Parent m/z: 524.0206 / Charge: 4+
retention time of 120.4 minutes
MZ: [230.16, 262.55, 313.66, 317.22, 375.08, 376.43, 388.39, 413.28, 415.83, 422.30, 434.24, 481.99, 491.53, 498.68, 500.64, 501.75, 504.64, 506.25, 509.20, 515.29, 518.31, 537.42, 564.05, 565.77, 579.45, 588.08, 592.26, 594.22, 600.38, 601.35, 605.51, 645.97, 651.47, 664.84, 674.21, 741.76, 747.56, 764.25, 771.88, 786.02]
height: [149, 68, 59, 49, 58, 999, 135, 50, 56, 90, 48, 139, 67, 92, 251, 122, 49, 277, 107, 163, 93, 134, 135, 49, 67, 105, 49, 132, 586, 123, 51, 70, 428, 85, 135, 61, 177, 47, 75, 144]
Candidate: (+229.16)-SAPDFTATAVVDGAFK(+229.16) plus a calcium ion in place of two protons (+37.947 Da), site not determined
Assignment confidence: probable
Source protein: Peroxiredoxin-2 (Prdx2, Q61171); Location: 11-26; Taxon: Mus musculus; Neutral mass: 2092.053 Da
Interpreted peaks:
y1: 376.43
y4: 651.47
y9(2+): 588.08
y11(2+): 674.21
b1: 317.22
b2: 388.39
b4: 600.38
b14(2+): 786.02
y8(2+) or b9-H2O(2+): 537.42
b5 or y12(2+): 747.56
b4 iso1: 601.35

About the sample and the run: The analysed material came from Mus musculus. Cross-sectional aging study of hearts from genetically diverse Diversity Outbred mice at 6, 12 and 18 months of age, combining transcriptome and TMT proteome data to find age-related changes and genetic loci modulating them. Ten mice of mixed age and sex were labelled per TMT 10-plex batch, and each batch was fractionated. Sample details: strain: Diversity Outbred; material: heart; mixed in run: 10 mice of ages 6, 12 and 18 months, both sexes. Proteolytic enzyme: trypsin. Which instrument and fragmentation? Orbitrap Fusion and CID. Expect fragment mass errors of up to 0.5 m/z.